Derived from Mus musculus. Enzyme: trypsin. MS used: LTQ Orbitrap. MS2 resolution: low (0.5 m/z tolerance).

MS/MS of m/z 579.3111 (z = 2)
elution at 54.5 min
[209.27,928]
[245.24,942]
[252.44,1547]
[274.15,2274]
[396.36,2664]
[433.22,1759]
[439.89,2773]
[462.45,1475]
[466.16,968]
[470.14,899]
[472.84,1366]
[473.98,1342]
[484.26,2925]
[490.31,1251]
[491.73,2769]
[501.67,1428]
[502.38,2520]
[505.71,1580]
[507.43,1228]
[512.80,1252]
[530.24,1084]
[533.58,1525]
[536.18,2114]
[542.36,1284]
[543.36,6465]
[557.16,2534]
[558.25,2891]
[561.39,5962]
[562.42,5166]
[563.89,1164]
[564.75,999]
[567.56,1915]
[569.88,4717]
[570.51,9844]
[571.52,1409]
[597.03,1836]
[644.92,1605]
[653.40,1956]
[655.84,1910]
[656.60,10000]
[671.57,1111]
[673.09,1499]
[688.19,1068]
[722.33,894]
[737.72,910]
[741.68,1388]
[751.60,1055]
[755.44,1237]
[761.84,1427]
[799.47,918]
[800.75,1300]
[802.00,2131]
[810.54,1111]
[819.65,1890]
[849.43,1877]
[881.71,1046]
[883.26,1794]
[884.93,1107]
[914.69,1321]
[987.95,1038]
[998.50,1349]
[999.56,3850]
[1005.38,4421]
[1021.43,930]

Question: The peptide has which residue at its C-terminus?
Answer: Lysine (K).

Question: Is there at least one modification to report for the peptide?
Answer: Yes (a heavy SILAC label on K11).

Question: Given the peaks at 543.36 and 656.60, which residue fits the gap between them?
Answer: The spacing of 113.24 matches leucine or isoleucine (L/I), whose residue mass is 113.08.

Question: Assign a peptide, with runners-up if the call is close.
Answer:
* SADEVLFSGVK(+6.02) | high, 99%

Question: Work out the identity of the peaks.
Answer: b3 at 274.15, y4 at 396.36, b5-H2O at 484.26, b5 at 502.38, y5 at 543.36, prec-H2O 2+ at 570.51, y6 at 656.60, y7 at 755.44, b8 at 849.43, y9 at 999.56, b10 at 1005.38

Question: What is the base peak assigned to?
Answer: Ion: y6. m/z: 656.60. Corresponds to the last 6 residues (LFSGVK), charge 1+.

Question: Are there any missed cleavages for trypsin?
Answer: No, none.

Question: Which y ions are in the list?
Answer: y4, y5, y6, y7 and y9.

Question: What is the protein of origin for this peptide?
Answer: Sorting nexin-5 (Snx5, Q9D8U8), residues 193 to 203.